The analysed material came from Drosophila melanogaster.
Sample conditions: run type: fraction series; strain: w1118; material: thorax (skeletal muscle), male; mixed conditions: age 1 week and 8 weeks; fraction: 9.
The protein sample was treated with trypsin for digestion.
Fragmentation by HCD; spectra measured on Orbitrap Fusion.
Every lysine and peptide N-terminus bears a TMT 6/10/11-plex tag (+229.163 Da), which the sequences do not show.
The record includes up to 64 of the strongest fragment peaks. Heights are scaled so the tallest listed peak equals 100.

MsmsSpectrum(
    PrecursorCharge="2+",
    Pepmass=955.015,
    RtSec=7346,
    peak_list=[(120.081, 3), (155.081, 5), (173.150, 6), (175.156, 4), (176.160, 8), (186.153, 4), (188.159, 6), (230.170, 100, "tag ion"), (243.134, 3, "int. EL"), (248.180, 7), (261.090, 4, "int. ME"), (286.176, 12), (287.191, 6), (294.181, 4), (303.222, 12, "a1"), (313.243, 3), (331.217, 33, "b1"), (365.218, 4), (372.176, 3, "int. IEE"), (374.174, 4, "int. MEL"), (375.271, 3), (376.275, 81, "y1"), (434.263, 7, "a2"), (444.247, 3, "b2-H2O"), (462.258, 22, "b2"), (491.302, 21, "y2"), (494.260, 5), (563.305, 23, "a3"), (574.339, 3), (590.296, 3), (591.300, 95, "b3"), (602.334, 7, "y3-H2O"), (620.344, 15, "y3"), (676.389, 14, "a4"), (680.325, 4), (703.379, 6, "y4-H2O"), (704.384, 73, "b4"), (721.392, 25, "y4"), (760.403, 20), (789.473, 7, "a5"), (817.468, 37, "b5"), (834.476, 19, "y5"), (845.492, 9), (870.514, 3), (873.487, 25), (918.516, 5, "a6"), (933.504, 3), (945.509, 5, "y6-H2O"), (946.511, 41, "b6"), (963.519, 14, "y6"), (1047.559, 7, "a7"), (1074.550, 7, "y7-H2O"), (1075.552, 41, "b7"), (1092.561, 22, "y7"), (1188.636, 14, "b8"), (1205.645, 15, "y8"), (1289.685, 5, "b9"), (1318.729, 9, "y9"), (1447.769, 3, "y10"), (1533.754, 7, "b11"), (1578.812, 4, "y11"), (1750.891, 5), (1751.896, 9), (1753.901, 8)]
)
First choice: TMELIEELTEDK
Reliability: high, 99%
PTMs: only the fixed ones
Theoretical neutral mass: 1908.0167 Da
Matched intensity: 83%
Bond coverage: 11 of 11
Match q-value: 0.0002
Organism: Drosophila melanogaster